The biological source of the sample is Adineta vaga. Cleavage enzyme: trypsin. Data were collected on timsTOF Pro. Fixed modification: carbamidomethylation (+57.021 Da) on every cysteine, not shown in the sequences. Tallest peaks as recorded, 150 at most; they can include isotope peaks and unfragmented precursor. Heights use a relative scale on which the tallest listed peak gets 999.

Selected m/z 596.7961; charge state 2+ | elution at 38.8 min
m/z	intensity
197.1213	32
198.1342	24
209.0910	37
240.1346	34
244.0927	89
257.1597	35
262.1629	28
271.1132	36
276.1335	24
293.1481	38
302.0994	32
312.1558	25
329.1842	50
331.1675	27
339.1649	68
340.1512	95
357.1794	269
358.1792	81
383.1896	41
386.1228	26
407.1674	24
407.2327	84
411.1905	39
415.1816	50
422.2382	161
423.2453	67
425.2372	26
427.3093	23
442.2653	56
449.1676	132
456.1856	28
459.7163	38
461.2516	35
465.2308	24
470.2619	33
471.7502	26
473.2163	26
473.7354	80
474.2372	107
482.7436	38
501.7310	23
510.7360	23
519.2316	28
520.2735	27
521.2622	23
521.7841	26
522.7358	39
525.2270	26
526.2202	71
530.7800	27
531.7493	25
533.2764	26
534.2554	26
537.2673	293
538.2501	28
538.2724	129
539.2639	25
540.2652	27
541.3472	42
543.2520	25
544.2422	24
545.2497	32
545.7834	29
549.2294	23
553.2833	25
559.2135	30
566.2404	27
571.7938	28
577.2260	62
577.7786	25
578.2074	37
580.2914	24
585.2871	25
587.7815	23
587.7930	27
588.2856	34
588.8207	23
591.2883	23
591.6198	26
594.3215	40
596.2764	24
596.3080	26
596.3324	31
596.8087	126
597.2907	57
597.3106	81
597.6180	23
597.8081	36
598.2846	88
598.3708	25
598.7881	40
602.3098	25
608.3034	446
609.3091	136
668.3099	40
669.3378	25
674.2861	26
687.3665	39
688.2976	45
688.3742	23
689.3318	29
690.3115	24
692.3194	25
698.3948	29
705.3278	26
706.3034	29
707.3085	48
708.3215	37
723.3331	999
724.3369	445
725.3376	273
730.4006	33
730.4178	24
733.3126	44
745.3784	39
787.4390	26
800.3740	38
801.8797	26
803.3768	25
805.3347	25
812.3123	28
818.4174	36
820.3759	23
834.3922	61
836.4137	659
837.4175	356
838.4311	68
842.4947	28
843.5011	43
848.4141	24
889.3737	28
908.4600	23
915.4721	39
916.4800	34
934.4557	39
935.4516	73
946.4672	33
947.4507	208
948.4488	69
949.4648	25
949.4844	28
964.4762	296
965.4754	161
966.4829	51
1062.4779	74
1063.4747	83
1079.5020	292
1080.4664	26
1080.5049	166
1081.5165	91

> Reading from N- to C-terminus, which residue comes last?
The residue is lysine (K).

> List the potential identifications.
LDQIDADFQK [99%]

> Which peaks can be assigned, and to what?
244.0927: DQ internal, 257.1597: y2-H2O, 276.1335: FQ internal, 302.0994: DAD internal, 329.1842: a3, 339.1649: b3-H2O, 340.1512: b3-NH3, 357.1794: b3, 358.1792: b3 isotope, 415.1816: IDAD internal, 422.2382: y3, 423.2453: y3 isotope, 442.2653: a4, 449.1676: DADF internal, 470.2619: b4, 473.7354: y8-H2O²⁺, 482.7436: y8²⁺, 531.7493: y9-NH3²⁺, 537.2673: y4, 538.2724: y4 isotope, 585.2871: b5, 587.7930: prec-H2O²⁺, 588.2856: prec-NH3²⁺, 608.3034: y5, 609.3091: y5 isotope, 705.3278: y6-H2O, 706.3034: y6-NH3, 723.3331: y6, 724.3369: y6 isotope, 725.3376: y6 2nd isotope, 818.4174: y7-H2O, 836.4137: y7, 837.4175: y7 isotope, 946.4672: y8-H2O, 947.4507: y8-NH3, 948.4488: y8-NH3 isotope, 964.4762: y8, 965.4754: y8 isotope, 966.4829: y8 2nd isotope, 1062.4779: y9-NH3, 1063.4747: y9-NH3 isotope, 1079.5020: y9, 1080.5049: y9 isotope, 1081.5165: y9 2nd isotope

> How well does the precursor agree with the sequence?
+0.4 ppm, based on a calculated m/z of 596.7959.

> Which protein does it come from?
ATP synthase peripheral stalk subunit OSCP, mitochondrial (EDS130_LOCUS35344, A0A815K5B1, Adineta ricciae), residues 71 to 80 (other genes whose proteins hold it: 5).

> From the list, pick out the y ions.
y3, y4, y5, y6, y7, y8 and y9.

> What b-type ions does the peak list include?
b3, b4 and b5.